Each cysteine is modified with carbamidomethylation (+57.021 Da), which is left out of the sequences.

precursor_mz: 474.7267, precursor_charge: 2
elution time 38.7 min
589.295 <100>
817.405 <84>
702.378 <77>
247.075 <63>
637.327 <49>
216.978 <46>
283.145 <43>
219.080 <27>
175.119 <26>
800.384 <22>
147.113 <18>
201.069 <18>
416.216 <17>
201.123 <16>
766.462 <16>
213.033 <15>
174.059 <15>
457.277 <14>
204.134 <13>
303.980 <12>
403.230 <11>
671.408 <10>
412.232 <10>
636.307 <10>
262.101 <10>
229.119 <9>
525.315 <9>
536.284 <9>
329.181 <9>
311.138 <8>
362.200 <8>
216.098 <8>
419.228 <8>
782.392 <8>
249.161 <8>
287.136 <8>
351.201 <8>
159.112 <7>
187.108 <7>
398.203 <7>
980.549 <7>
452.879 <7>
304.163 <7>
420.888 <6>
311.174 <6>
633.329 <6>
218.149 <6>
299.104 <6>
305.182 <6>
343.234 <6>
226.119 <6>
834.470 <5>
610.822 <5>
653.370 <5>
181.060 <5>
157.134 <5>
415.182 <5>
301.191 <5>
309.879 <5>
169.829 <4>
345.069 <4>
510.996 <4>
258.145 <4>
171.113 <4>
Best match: MDIDAVER (confidence 99%)
Modified residues: none
Calculated monoisotopic mass: 947.4382 Da
Share of listed intensity explained: 46%
Cleavages seen: 6 of 7
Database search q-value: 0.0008
Observed mass: 947.439 Da
Stretches of unproven order: D4-A5
Ion assignments:
175.119: y1
304.163: y2
403.230: y3
589.295: y5
702.378: y6
817.405: y7
247.075: b2
287.136: y2-NH3
800.384: y7-NH3
219.080: a2
171.113: internal AV
201.123: internal DI-CO
229.119: internal DI
415.182: internal DIDA
Probable second peptide in the scan: VSQEDVLQLHQK, 3+, precursor 475.26. Ions: y1 147.113, b2 187.108, y3 412.232, y4 525.315, y5 653.370, y6 766.462, y8 980.549

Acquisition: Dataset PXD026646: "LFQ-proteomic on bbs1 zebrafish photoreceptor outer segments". In terms of species, the sample is from Danio rerio. Sample details: material: photoreceptor outer segments (retina); genotype: bbs1 knockout; time: adult, 5 months; extract: sucrose gradient enriched outer segments. The proteins underwent trypsin digestion. The instrument in this experiment was Q Exactive HF; ions were fragmented by HCD.